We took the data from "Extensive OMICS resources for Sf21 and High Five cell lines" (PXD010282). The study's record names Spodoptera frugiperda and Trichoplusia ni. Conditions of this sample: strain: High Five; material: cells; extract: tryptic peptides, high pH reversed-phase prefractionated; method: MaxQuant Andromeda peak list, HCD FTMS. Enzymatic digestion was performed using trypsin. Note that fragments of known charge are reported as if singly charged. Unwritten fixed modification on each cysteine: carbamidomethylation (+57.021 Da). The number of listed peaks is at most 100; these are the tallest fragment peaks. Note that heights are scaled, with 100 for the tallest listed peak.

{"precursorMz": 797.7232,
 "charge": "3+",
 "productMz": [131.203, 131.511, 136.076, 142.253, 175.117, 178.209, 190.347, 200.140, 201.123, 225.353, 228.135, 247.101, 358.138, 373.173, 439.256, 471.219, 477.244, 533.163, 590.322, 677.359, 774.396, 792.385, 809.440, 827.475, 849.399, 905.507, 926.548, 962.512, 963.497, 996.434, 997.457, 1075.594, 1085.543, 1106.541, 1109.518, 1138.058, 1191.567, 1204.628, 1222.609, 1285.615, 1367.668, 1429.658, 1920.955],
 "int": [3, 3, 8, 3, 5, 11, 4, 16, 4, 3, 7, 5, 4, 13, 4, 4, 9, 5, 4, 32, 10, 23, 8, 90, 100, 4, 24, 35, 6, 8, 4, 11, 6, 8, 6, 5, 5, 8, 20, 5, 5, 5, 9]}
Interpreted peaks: 175.117: y1 +R | 477.244: y4 +SQS | 590.322: y5 +L | 677.359: y6 +S | 792.385: y7 +D | 849.399: y8 +G | 1106.541: y11 +GSL | 1920.955: y18 | 358.138: b3 +DNQ | 471.219: b4 +L | 774.396: b6 +FR | 1085.543: b9 +PVD | 1285.615: b11 +AE | 1429.658: b13 +GS | 201.123: SL internal | 373.173: SLGD internal
Top candidate: DNQLFRPVDAEGSLGDSLSQSR
ID confidence: near certain
Chemical formula: C99H159N31O38; Calculated mass: 2390.1462 Da; Precursor error: +0.6 ppm; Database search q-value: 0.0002; Organism: Trichoplusia ni; Stretches of unproven order: D1-Q3, F5-R6, P7-D9, A10-E11, G12-S13, S19-S21